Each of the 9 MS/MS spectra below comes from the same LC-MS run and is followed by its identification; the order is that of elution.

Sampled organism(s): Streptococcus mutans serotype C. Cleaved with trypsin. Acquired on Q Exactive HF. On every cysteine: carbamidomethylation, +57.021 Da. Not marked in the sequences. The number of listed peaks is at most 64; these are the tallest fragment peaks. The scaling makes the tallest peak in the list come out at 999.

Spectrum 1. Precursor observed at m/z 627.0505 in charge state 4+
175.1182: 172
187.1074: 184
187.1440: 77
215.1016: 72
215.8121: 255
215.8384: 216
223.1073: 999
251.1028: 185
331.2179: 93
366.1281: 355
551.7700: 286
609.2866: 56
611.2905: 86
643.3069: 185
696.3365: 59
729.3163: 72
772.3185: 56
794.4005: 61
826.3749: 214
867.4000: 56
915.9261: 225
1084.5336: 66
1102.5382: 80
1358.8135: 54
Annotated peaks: 175.1182 = y1, 331.2179 = y2, 1102.5382 = y9, 551.7700 = y9++, 609.2866 = y10++, 867.4000 = y15++, 915.9261 = y16++, 643.3069 = y17+++, 251.1028 = b2, 366.1281 = b3, 1084.5336 = y9-H2O, 223.1073 = a2, 187.1074 = internal DV-CO, 215.1016 = internal DV
Peptide matches:
#1 SYDVLPPAMAKDDPYSAHTDRR, fairly confident

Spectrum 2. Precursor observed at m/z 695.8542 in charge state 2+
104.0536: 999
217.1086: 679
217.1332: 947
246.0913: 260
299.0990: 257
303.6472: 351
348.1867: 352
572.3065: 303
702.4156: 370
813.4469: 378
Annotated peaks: 348.1867 = y3, 702.4156 = y6, 246.0913 = b2, 572.3065 = y5-NH3, 813.4469 = y7-NH3, 104.0536 = Imm-M
Peptide matches:
#1 MNDSIQIQINSK, fairly confident

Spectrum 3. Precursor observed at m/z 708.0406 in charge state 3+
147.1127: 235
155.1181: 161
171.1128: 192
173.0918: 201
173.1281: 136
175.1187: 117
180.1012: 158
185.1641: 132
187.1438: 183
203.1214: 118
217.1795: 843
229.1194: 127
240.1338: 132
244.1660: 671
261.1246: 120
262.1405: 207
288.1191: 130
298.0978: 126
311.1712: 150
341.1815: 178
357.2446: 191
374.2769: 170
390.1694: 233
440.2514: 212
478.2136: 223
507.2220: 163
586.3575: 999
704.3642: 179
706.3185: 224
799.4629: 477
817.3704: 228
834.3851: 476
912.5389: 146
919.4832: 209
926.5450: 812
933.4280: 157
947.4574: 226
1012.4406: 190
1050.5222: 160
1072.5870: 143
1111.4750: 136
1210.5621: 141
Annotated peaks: 147.1127 = y1, 374.2769 = y3, 586.3575 = y5, 799.4629 = y7, 912.5389 = y8, 1072.5870 = y9, 171.1128 = b2, 919.4832 = b9, 1050.5222 = b10, 1210.5621 = b11, 357.2446 = y3-NH3, 240.1338 = b3-H2O, 311.1712 = b4-H2O, 341.1815 = internal PDK, 440.2514 = internal VPDK
Peptide matches:
#1 GLSAFKVESMCLNVPDKVK, fairly confident

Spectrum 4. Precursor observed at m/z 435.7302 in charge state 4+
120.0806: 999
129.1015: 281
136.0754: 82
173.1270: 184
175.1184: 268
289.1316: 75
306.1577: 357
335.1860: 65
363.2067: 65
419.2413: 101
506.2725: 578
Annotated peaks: 175.1184 = y1, 306.1577 = y2, 419.2413 = y3, 506.2725 = y4, 289.1316 = y2-NH3, 120.0806 = Imm-F
Peptide matches:
#1 DKETDKVLGTFSLMR, fairly confident

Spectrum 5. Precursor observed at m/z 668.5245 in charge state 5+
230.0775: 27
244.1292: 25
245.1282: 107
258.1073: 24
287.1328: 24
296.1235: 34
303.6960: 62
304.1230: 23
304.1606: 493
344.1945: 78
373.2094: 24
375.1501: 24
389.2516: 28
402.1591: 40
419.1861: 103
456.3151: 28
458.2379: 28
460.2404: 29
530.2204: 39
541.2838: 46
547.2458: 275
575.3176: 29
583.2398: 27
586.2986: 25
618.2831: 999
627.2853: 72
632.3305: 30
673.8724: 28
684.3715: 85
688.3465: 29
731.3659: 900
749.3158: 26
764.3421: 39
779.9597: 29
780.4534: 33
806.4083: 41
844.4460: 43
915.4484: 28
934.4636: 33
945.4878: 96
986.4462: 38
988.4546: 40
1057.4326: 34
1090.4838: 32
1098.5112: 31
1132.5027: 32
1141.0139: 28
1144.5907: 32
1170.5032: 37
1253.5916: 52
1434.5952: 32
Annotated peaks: 304.1606 = y2, 419.1861 = y3, 547.2458 = y4, 618.2831 = y5, 731.3659 = y6, 844.4460 = y7, 945.4878 = y8, 1144.5907 = y10, 1170.5032 = b11, 287.1328 = y2-NH3, 402.1591 = y3-NH3, 530.2204 = y4-NH3, 627.2853 = b12-H2O++, 244.1292 = internal DK, 258.1073 = internal QE, 375.1501 = internal TSDA
Peptide matches:
#1 LTSDAQTGHQMTYQEFDKIAQTLIAQDER, fairly confident

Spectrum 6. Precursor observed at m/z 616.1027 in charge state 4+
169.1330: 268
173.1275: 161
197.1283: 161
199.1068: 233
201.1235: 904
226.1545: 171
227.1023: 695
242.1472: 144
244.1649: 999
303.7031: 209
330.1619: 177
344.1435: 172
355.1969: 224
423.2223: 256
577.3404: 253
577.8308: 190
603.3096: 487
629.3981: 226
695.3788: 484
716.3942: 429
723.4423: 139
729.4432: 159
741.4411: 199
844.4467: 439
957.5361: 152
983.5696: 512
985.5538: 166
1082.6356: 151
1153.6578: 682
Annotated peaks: 244.1649 = y2, 603.3096 = y5, 716.3942 = y6, 844.4467 = y7, 957.5361 = y8, 1153.6578 = y10, 577.3404 = y10++, 741.4411 = b7, 983.5696 = b9, 1082.6356 = b10, 226.1545 = y2-H2O, 355.1969 = y3-H2O, 723.4423 = b7-H2O, 169.1330 = internal VP-CO, 173.1275 = internal SI-CO, 197.1283 = internal VP, 199.1068 = internal PE-CO, 201.1235 = internal SI, 227.1023 = internal PE, 242.1472 = internal IQ, 330.1619 = internal LES, 423.2223 = internal VPEP
Peptide matches:
#1 AKVILESIEVPEPVIQLMVEPK, fairly confident

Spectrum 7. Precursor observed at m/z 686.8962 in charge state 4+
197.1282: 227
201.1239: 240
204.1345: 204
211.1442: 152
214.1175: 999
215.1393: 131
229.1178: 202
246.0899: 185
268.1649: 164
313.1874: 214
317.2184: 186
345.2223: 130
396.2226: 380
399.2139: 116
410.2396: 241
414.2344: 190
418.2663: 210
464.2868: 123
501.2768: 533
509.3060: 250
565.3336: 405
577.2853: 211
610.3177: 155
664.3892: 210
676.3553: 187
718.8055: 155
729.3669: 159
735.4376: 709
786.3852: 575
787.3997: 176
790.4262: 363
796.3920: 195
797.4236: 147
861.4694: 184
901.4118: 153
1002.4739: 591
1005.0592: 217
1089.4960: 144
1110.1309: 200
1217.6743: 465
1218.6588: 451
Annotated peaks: 204.1345 = y2, 317.2184 = y3, 418.2663 = y4, 565.3336 = y5, 735.4376 = y7, 1217.6743 = y12, 214.1175 = b2, 313.1874 = b3, 414.2344 = b4, 201.1239 = y4-NH3++, 396.2226 = b4-H2O, 509.3060 = b5-H2O, 268.1649 = internal PLG, 464.2868 = internal PLGPV
Peptide matches:
#1 NVVTLPLGPVISTHVGPNTLAVFTIGK, fairly confident

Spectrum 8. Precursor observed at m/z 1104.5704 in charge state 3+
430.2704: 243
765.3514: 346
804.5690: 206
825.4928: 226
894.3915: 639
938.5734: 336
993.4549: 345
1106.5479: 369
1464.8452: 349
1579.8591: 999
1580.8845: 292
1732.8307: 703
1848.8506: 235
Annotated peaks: 765.3514 = y7, 894.3915 = y8, 993.4549 = y9, 1106.5479 = y10, 1732.8307 = y16, 825.4928 = b7, 938.5734 = b8, 1464.8452 = b13, 1579.8591 = b14
Peptide matches:
#1 TRLLNQVIAENLVDPETGEILVEAGTEMTR, fairly confident

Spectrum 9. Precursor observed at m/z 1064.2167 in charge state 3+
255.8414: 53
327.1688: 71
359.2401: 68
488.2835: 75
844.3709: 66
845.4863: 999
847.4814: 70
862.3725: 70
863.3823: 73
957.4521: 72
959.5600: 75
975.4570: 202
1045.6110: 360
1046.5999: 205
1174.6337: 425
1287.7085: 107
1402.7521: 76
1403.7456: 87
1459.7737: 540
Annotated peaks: 359.2401 = y3, 488.2835 = y4, 845.4863 = y7, 1045.6110 = y9, 1174.6337 = y10, 1287.7085 = y11, 1402.7521 = y12, 1459.7737 = y13, 862.3725 = b9, 975.4570 = b10, 327.1688 = b4-H2O, 844.3709 = b9-H2O, 957.4521 = b10-H2O, 863.3823 = b9 M+1, 1403.7456 = y12 M+1
Peptide matches:
#1 AATTTDSDVIITEVGGTVGDIESLPFLEALR, fairly confident